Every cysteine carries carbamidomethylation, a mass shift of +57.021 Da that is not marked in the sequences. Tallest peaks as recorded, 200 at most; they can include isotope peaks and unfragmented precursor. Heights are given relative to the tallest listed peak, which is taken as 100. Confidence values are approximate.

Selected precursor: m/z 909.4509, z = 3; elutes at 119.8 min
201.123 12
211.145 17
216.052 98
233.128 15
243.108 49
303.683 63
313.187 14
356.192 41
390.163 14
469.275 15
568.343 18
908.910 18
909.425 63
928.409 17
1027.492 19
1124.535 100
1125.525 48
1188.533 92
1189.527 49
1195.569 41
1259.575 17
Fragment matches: y7 at 928.409; y9 +PY at 1188.533; y10 +A at 1259.575; b2 +NQ at 243.108; b3 +I at 356.192; b4 +L at 469.275; b5 +V at 568.343; y9-CH4SO at 1124.535; y10-CH4SO at 1195.569; int PYE at 390.163; y9 M+1 at 1189.527
Candidate sequences:
* NQILVDATGDILDVAPYEYVSQM(ox)R (probable, 90%)
Mods: oxidation on M23
Elemental formula: C119H188N30O41S
Precursor mass error: +1.5 ppm
Matched intensity: 55%
Species: Streptococcus mutans
Measured neutral mass: 2725.331 Da
Order taken from the database: N1-Q2, D6-V14, P16-Y17, E18-R24

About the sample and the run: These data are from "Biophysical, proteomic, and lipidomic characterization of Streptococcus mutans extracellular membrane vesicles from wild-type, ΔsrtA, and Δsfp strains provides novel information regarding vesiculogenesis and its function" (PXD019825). Species: Streptococcus mutans serotype C. Experimental condition: material: cytoplasmic membrane; medium: Terleckyj defined medium; genotype: wild type. Digestion was done with trypsin. Instrument = Q Exactive HF.